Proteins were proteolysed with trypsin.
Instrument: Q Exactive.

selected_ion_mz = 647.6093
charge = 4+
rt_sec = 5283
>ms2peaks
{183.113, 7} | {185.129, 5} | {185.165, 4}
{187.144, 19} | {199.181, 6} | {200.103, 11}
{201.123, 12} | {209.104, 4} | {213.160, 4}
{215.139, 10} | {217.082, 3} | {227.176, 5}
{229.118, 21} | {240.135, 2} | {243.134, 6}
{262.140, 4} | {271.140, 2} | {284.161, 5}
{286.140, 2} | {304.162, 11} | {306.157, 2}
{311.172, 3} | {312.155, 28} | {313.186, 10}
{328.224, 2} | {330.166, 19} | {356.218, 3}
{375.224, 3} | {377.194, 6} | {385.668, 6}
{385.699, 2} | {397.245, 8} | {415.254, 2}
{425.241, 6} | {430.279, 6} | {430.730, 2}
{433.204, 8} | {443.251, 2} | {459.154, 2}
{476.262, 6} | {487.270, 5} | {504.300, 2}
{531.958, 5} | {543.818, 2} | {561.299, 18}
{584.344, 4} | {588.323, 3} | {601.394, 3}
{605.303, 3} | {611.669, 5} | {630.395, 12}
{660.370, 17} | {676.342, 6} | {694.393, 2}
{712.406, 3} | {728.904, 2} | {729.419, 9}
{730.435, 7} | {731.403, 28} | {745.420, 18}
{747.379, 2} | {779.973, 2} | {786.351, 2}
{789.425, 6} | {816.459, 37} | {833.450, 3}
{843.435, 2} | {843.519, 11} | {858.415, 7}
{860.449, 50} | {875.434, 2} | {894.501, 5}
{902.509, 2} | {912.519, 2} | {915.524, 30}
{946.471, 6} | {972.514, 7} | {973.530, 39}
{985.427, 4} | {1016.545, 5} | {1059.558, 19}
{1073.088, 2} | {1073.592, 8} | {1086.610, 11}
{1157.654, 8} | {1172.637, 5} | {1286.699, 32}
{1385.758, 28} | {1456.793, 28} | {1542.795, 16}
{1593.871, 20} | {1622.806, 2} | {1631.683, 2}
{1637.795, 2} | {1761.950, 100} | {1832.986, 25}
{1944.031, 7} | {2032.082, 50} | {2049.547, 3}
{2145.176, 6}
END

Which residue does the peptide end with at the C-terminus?
Arginine, i.e. R.

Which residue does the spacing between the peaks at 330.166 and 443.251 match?
Delta = 113.085; match: leucine or isoleucine (L/I) (residue mass 113.084).

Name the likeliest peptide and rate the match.
LDTIIAQAPAHAVEALLEAVKEER
Confidence in the match: high, 99%
Could also be: nothing close

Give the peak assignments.
y2 +ER	304.162
y3 +E	433.204
y4 +K	561.299
y5 +V	660.370
y6 +A	731.403
y7 +E	860.449
y7++	430.730
y8 +L	973.530
y8++	487.270
y9 +L	1086.610
y10 +A	1157.654
y11 +E	1286.699
y12 +V	1385.758
y13 +A	1456.793
y13++	728.904
y14 +H	1593.871
y14+++	531.958
y16 +PA	1761.950
y17 +A	1832.986
y17+++	611.669
y19 +AQ	2032.082
y19++	1016.545
y20 +I	2145.176
y20++	1073.088
b2 +LD	229.118
b3 +T	330.166
b4 +I	443.251
y18-NH3	1944.031
y18-NH3++	972.514
b3-H2O	312.155
b4-H2O	425.241
a2	201.123
a4	415.254
int IA	185.129
int TI-CO	187.144
int II-CO	199.181
int AQ	200.103
int AH	209.104
int TI	215.139
int DT	217.082
int II	227.176
int APA	240.135
int LE	243.134
int AQA	271.140
int PAH	306.157
int IAQ	313.186
int TII	328.224
int LLE	356.218
int APAH	377.194
int PAHAV	476.262
int PAHAVE	605.303